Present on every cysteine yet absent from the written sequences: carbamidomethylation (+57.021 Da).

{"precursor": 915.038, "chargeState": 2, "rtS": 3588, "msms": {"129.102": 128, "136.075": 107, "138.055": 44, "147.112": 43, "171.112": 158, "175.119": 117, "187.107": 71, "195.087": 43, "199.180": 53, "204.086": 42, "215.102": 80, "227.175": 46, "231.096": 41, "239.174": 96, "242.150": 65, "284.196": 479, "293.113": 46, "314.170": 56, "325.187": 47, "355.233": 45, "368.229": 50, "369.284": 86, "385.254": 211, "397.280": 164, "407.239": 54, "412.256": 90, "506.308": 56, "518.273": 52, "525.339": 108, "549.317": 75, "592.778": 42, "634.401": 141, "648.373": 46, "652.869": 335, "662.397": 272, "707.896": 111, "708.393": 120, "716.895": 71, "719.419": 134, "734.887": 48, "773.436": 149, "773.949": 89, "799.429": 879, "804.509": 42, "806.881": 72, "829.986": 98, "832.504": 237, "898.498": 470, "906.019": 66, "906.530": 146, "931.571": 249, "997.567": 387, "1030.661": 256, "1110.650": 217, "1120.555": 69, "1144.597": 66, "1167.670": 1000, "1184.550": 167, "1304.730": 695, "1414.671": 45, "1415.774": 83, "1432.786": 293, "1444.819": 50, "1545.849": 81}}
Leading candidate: VAIIQHGLVVPTSEPIR
Assignment confidence: firm
Molecular formula: C83H141N23O23
Share of listed intensity explained: 77%
Bond coverage: 11 of 16
Neutral mass: 1828.061 Da
Order not shown by the fragments: V1-A2, P11-E14, P15-I16
Ions assigned: 171.112 b2+ | 175.119 y1+ | 195.087 internal HG | 199.180 internal II-CO | 227.175 internal II | 242.150 internal IQ | 284.196 b3+ | 355.233 internal IIQ | 368.229 y3-NH3+ | 369.284 a4+ | 385.254 y3+ | 397.280 b4+ | 407.239 internal HGLV | 525.339 b5+ | 634.401 a6+ | 652.869 y12++ | 662.397 b6+ | 707.896 y13-H2O++ | 708.393 y13-H2O++ M+1 | 716.895 y13++ | 719.419 b7+ | 773.436 y14++ | 799.429 y7+ | 804.509 a8+ | 829.986 y15++ | 832.504 b8+ | 898.498 y8+ | 931.571 b9+ | 997.567 y9+ | 1110.650 y10+ | 1167.670 y11+ | 1304.730 y12+ | 1415.774 y13-NH3+ | 1432.786 y13+ | 1444.819 b14+

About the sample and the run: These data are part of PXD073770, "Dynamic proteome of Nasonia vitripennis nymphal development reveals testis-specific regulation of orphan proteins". Source organism: Nasonia vitripennis. Enzyme: trypsin. The instrument used was Q Exactive HF.